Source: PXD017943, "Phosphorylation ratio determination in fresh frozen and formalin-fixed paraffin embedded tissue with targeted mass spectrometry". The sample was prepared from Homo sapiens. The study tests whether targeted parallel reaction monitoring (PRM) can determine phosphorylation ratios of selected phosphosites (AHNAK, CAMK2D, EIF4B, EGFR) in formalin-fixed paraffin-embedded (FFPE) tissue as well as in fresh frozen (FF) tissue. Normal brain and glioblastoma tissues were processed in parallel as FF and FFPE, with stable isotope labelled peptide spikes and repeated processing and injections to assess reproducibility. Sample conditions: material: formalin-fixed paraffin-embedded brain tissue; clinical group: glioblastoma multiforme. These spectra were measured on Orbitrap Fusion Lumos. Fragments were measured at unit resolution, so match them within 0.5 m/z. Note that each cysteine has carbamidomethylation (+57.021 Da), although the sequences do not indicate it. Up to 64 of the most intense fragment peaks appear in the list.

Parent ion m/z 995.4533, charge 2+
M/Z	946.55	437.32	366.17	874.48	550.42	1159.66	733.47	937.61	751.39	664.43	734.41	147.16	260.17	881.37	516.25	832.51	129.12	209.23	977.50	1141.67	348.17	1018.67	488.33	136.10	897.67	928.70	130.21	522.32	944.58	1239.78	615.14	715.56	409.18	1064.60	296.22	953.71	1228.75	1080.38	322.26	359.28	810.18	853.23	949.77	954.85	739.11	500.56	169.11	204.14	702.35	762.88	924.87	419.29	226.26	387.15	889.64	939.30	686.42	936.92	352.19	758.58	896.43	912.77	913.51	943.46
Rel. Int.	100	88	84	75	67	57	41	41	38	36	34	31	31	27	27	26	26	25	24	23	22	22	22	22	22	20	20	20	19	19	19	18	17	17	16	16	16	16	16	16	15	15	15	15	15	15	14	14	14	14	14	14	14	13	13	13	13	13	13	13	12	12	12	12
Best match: LDHALNSPTS[Phospho]PCEEVIK, highly likely / LDHALNSPT[Phospho]SPCEEVIK, less likely
Localization is not certain.
Modifications: phosphorylation on S10
Chemical formula: C81H133N22O32PS
Calculated mass: 1988.8915 Da
Matched intensity: 49%
Bond coverage: 10 of 16
Source protein: Phytanoyl-CoA hydroxylase-interacting protein-like (PHYHIPL, Q96FC7)
Neutral mass: 1988.892 Da
Peak annotations for the first candidate: 147.16 = y1 | 260.17 = y2 | 359.28 = y3 | 488.33 = y4 | 874.48 = y7 | 366.17 = b3 | 437.32 = b4 | 550.42 = b5 | 664.43 = b6 | 751.39 = b7 | 129.12 = y1-18 | 943.46 = y8-98 | 1141.67 = y10-98 | 832.51 = y15-98^2 | 348.17 = b3-18 | 419.29 = b4-18 | 733.47 = b7-18 | 409.18 = a4 | 522.32 = a5 | 946.55 = parent-98^2